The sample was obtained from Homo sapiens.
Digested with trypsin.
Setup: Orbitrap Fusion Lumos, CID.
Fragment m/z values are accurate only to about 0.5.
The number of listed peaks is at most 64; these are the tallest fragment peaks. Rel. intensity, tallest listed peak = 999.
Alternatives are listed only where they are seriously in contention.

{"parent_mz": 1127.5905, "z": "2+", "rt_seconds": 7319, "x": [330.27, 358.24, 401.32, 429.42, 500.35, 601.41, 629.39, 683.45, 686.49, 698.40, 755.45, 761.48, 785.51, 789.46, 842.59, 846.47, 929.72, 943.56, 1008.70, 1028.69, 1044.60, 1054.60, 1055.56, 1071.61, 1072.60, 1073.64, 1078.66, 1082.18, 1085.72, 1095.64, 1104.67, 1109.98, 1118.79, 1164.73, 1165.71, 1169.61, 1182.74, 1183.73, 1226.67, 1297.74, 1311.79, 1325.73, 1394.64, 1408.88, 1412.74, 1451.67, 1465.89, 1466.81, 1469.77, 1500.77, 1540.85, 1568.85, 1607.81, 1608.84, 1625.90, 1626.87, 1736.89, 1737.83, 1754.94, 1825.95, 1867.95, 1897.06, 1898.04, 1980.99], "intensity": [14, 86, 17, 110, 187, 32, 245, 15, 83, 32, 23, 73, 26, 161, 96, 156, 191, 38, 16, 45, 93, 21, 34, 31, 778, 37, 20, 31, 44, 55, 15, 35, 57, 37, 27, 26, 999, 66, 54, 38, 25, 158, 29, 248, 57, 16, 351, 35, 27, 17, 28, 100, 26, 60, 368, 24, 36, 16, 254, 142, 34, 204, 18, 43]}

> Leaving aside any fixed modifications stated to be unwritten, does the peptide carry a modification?
Affirmative: a TMT 6/10/11-plex tag on the N-terminus and carbamidomethylation on C5.

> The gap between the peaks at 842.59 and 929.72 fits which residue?
That is a gap of 87.13, so it matches serine (S) (residue mass 87.03).

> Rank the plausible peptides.
[+229.1629]-QAAEC[+57.0215]GPEPGVSGVGELIVR
P(correct): 0.99
Lower-ranked matches: -

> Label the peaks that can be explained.
a1 330.27, b1 358.24, a2 401.32, b2 429.42, b3 or y4 500.35, a4 601.41, b4 or y5 629.39, y6 686.49, a5 761.48, y7 785.51, b5 789.46, y8 842.59, b6 846.47, y9 929.72, b7 943.56, y10 1028.69, a8 1044.60, b8-H2O 1054.60, b8-NH3 1055.56, b8 1072.60, b8 isotope 1073.64, y11 1085.72, parent-H2O²⁺ 1118.79, y12-H2O 1164.73, b9 1169.61, y12 1182.74, y12 isotope 1183.73, b10 1226.67, a11 1297.74, y13 1311.79, b11 1325.73, b12-H2O 1394.64, y14 1408.88, b12 1412.74, b13-H2O 1451.67, y15 1465.89, y15 isotope 1466.81, b13 1469.77, a14 1540.85, b14 1568.85, y16 1625.90, y16 isotope 1626.87, y17 or b16 1754.94, y18 1825.95, b17 1867.95, y19 1897.06, y19 isotope 1898.04, b18 1980.99

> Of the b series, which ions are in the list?
b1, b2, b5, b6, b7, b8, b9, b10, b11, b12, b13, b14, b17 and b18.

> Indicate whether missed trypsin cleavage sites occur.
No.

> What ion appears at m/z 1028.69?
That's y10 at m/z 1028.69, in other words the last 10 residues (VSGVGELIVR), charge 1+.